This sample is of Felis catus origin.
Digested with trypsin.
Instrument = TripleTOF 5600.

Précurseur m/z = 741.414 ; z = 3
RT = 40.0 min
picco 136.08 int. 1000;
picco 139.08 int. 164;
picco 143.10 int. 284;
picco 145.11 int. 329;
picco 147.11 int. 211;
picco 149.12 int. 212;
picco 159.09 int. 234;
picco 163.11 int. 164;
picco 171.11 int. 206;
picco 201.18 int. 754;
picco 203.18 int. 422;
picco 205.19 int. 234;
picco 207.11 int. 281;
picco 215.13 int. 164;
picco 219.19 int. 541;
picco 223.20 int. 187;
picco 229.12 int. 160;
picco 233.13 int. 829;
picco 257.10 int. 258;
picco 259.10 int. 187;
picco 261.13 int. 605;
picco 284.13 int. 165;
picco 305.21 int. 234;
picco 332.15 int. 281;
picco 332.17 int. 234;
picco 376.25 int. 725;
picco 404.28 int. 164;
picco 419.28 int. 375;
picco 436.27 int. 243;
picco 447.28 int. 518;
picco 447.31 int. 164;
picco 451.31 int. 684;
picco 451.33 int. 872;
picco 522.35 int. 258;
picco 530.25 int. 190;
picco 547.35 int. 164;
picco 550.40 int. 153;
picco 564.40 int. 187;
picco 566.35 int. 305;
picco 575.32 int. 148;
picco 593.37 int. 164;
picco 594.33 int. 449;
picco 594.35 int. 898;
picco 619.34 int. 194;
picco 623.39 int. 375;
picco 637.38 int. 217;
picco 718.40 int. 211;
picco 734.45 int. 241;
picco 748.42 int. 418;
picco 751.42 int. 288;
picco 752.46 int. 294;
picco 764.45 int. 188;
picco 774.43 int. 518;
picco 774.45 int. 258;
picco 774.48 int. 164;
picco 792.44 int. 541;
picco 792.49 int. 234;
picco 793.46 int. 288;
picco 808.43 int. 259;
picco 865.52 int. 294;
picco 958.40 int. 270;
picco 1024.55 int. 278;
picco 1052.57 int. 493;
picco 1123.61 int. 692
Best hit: (+304.21)-AAFPTPYAYAIETAK(+304.21)
Probability correct: 0.99
Also possible: nothing close
PTMs: an iTRAQ 8-plex tag on the N-terminus and an iTRAQ 8-plex tag on K15
Molecular formula: C91[13C]14H160N22[15N]2O28
Calculated mass: 2221.2244 Da
Intensity explained: 32%
Bonds covered: 9 of 14
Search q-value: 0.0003
Source protein: Acetylserotonin O-methyltransferase like (ASMTL, A0ABI7VV43)
Location: 49-63
Taxon: Felis catus
Measured neutral mass: 2221.220 Da
Residues whose order the peaks leave open: P4-Y7, Y9-A10, E12-T13
Peaks accounted for: 136.08 [imm(Y)], 305.21 [intact tag], 376.25 [b1+], 447.28 [b2+], 451.31 [y1+], 522.35 [y2+], 566.35 [a3+], 594.35 [b3+], 734.45 [y4-H2O+], 752.46 [y4+], 774.45 [b5-H2O+], 865.52 [y5+], 1052.57 [b7+], 1123.61 [b8+]